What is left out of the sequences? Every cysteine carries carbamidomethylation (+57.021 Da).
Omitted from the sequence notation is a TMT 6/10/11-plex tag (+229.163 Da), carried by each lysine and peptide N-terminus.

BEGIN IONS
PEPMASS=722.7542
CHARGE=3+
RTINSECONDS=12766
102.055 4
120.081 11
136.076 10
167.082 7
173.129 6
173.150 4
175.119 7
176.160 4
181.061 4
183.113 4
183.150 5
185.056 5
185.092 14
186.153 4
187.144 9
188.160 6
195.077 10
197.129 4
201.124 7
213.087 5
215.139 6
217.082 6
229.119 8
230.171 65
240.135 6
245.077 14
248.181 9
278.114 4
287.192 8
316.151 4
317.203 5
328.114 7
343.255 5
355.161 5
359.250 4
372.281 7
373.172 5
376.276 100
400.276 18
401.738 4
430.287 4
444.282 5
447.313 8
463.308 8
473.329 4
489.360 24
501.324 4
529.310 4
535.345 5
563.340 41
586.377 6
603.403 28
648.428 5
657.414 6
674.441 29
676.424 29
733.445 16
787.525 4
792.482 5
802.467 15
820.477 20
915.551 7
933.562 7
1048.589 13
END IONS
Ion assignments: y1 at 376.28, y2 at 489.36, y3 at 603.40, y4 at 674.44, y5 at 787.53, y13^2+ at 802.47, b1 at 287.19, b2 at 400.28, b3 at 563.34, b4 at 676.42, b5 at 733.45, b6 at 820.48, b7 at 933.56, b8 at 1048.59, y1-17 at 359.25, y3-17 at 586.38, y4-17 at 657.41, b7-18 at 915.55, a2 at 372.28, a3 at 535.35, a4 at 648.43, a6 at 792.48, int(SL-28) at 173.13, int(SL-18) at 183.11, int(TL-28) at 187.14, int(TL-18) at 197.13, int(SL) at 201.12, int(TL) at 215.14, int(DE-28) at 217.08, int(LD) at 229.12, int(DE) at 245.08, int(SLD) at 316.15, int(GSLD) at 373.17, immonium E at 102.06, immonium Y at 136.08, cleaved tag at 230.17
Proposed peptide: GLYLGSLDETTLANIK
Confidence in the match: 0.99
Modified residues: only the fixed ones
Intensity explained: 76%
Bonds covered: 13 of 15
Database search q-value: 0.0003
Stretches of unproven order: E9-T11

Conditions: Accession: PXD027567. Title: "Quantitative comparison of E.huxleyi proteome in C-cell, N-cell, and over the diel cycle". The sample originates from Emiliania huxleyi. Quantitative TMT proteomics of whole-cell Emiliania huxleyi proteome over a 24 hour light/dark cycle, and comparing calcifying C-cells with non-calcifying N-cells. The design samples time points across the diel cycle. Enzyme: trypsin. Which instrument and fragmentation? Q Exactive HF and HCD.